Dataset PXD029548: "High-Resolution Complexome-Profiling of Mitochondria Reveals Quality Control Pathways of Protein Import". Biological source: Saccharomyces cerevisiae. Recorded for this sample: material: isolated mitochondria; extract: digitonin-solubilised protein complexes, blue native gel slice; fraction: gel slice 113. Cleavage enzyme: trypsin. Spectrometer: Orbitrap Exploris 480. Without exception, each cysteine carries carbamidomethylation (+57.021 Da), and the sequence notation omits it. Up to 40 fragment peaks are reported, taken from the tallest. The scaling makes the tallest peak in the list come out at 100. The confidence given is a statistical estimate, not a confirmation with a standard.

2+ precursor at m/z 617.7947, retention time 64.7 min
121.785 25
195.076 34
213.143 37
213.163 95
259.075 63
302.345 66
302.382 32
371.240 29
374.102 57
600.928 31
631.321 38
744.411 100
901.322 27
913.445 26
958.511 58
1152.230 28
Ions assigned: 259.075 (b2-H2O), 371.240 (y3), 374.102 (b3-H2O), 631.321 (y5), 744.411 (y6), 958.511 (y8)
Suggested sequence: EM[Oxidation]DVLMEPVR
Reliability: highly likely, 90%
Elemental formula: C51H87N13O18S2
Matched intensity: 46%
Cleavages seen: 4 of 9
Protein match: Protein MSS51, mitochondrial (MSS51, P32335)
Location: 388-397
Residues the ladder does not order: E1-M2, D3-V4, M6-E7, P8-R10